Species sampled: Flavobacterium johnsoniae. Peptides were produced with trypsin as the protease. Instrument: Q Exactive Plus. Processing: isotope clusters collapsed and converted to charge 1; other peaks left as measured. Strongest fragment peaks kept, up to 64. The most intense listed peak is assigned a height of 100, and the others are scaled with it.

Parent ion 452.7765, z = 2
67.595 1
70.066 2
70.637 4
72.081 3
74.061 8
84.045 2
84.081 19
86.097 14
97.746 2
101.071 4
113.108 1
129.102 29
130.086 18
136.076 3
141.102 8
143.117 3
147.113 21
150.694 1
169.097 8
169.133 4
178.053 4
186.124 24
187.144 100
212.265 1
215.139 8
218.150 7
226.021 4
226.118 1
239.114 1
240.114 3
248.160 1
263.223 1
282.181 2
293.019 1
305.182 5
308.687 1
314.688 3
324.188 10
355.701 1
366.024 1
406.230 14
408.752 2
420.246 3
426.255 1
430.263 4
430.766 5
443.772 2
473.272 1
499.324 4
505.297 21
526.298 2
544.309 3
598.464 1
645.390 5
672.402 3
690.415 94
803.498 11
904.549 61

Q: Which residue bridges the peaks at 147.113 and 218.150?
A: Taking the difference yields 71.037, in agreement with alanine (A), residue mass 71.037.

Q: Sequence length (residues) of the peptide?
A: Peptide length = 8 residues.

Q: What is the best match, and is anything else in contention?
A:
- TIK[+57.0215]VTSAK (confidence 0.90)

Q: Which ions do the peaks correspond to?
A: 72.08 -> V immonium, 74.06 -> a1, 84.08 -> K-17 immonium, 86.10 -> L/I immonium, 129.10 -> y1-18, 130.09 -> y1-17, 147.11 -> y1, 187.14 -> a2, 215.14 -> b2, 218.15 -> y2, 305.18 -> y3, 406.23 -> y4, 443.77 -> parent-18^2, 473.27 -> int(K[+57.0215]VTS), 499.32 -> b4, 505.30 -> y5, 672.40 -> y6-18, 690.42 -> y6, 803.50 -> y7, 904.55 -> parent

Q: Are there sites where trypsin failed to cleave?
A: Count: 0.

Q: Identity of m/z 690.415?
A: The ion observed at m/z 690.415 is y6. It represents the last 6 residues (KVTSAK), charge 1+.

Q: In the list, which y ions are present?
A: y1, y2, y3, y4, y5, y6 and y7.

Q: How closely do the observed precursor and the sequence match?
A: Compared with the calculated m/z (452.7767), the error amounts to -0.5 ppm.